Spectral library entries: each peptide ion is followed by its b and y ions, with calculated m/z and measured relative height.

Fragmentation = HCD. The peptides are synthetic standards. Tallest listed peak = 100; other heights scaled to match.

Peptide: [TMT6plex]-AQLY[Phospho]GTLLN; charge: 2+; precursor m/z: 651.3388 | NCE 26
133.061 ... 37.01 y1
246.145 ... 58.01 y2
542.350 ... 13.00 b3
785.380 ... 12.00 b4
842.401 ... 12.00 b5
943.449 ... 50.00 b6
1056.533 ... 100.00 b7
1169.617 ... 18.01 b8

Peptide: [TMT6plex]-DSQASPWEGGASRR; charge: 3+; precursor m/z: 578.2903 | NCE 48
175.119 ... 66.99 y1
273.659 ... 2.00 y5(2+)
302.170 ... 11.00 y6(2+)
331.220 ... 2.00 y2
345.197 ... 29.00 b1
366.691 ... 2.00 y7(2+)
418.252 ... 1.00 y3
432.229 ... 37.01 b2
508.257 ... 5.00 y9(2+)
546.311 ... 2.00 y5
560.288 ... 100.00 b3
603.332 ... 30.00 y6
631.325 ... 48.00 b4
718.357 ... 28.00 b5
732.375 ... 3.00 y7
918.454 ... 1.00 y8

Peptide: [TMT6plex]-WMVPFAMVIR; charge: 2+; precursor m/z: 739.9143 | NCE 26
175.119 ... 54.98 y1
416.250 ... 60.99 b1
547.290 ... 52.98 b2
646.358 ... 100.00 b3
833.470 ... 91.02 y7
932.539 ... 38.99 y8
961.517 ... 21.00 b6
1063.579 ... 62.99 y9
1092.557 ... 20.00 b7
1191.626 ... 18.99 b8
1304.710 ... 27.00 b9

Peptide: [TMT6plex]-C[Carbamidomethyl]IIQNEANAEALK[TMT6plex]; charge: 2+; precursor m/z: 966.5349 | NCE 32
376.276 ... 100.00 y1
390.201 ... 87.01 b1
489.360 ... 36.01 y2
503.285 ... 73.00 b2
560.397 ... 46.00 y3
616.369 ... 66.99 b3
689.440 ... 25.00 y4
744.428 ... 46.00 b4
760.477 ... 24.00 y5
858.471 ... 27.00 b5
874.520 ... 25.00 y6
945.557 ... 32.01 y7
987.513 ... 38.99 b6
1058.550 ... 20.00 b7
1074.599 ... 17.00 y8
1172.593 ... 18.01 b8
1188.642 ... 36.01 y9
1243.630 ... 16.00 b9
1316.701 ... 34.01 y10
1372.673 ... 25.00 b10
1429.785 ... 29.00 y11
1443.710 ... 16.00 b11
1542.869 ... 12.00 y12
1556.794 ... 15.00 b12

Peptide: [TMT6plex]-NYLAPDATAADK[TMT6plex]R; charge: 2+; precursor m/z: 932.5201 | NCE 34
175.119 ... 15.00 y1
344.213 ... 60.99 b1
481.285 ... 5.00 y7(2+)
507.276 ... 72.02 b2
532.377 ... 100.00 y2
587.325 ... 4.00 y9(2+)
620.361 ... 62.99 b3
622.843 ... 2.00 y10(2+)
647.404 ... 5.00 y3
691.398 ... 47.00 b4
718.441 ... 2.00 y4
788.450 ... 3.00 b5
789.478 ... 6.00 y5
845.464 ... 3.00 b12(2+)
890.526 ... 4.00 y6
903.477 ... 16.00 b6
961.563 ... 45.00 y7
974.514 ... 3.00 b7
1075.562 ... 2.00 b8
1076.590 ... 4.00 y8
1173.642 ... 41.99 y9
1244.680 ... 20.00 y10
1332.663 ... 8.00 b11
1357.764 ... 10.00 y11
1520.827 ... 7.00 y12

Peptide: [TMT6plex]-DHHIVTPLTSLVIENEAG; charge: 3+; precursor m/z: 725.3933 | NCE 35
147.076 ... 13.16 y2
276.119 ... 5.26 y3
310.161 ... 73.68 b3(2+)
345.197 ... 42.11 b1
366.703 ... 57.91 b4(2+)
416.237 ... 39.48 b5(2+)
466.761 ... 65.77 b6(2+)
482.256 ... 47.36 b2
515.288 ... 23.68 b7(2+)
571.830 ... 76.32 b8(2+)
619.315 ... 50.00 b3
622.353 ... 42.11 b9(2+)
665.869 ... 100.00 b10(2+)
722.411 ... 47.36 b11(2+)
732.399 ... 47.36 b4
771.946 ... 57.91 b12(2+)
831.467 ... 57.91 b5
932.515 ... 57.91 b6

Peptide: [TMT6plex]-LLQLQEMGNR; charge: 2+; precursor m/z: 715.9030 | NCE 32
175.119 ... 52.00 y1
289.162 ... 3.00 y2
343.254 ... 100.00 b1
346.183 ... 13.00 y3
456.338 ... 62.01 b2
477.224 ... 66.02 y4
584.397 ... 79.00 b3
606.266 ... 13.00 y5
697.481 ... 48.00 b4
734.325 ... 25.00 y6
825.540 ... 40.99 b5
847.409 ... 39.99 y7
954.582 ... 66.99 b6
975.468 ... 50.98 y8
1085.623 ... 18.99 b7
1088.552 ... 93.99 y9
1142.644 ... 11.00 b8
1256.687 ... 24.00 b9

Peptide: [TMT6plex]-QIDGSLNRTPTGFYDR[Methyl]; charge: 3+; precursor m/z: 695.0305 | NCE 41
120.081 ... 14.00 immonium F
189.135 ... 100.00 y1
304.162 ... 5.00 y2
358.229 ... 37.01 b1
435.211 ... 3.00 y7(2+)
467.225 ... 4.00 y3
471.313 ... 11.00 b2
557.314 ... 7.00 b8(2+)
563.786 ... 2.00 y9(2+)
586.340 ... 34.01 b3
607.838 ... 2.00 b9(2+)
614.293 ... 3.00 y4
620.807 ... 2.00 y10(2+)
643.361 ... 12.00 b4
671.315 ... 11.00 y5
706.888 ... 2.00 b11(2+)
730.393 ... 23.00 b5
735.399 ... 5.00 b12(2+)
749.376 ... 26.00 y13(2+)
772.362 ... 8.00 y6
806.889 ... 3.00 y14(2+)
808.933 ... 2.00 b13(2+)
843.477 ... 7.00 b6
863.431 ... 3.00 y15(2+)
869.415 ... 29.00 y7
947.978 ... 3.00 b15(2+)
957.520 ... 6.00 b7
970.463 ... 8.00 y8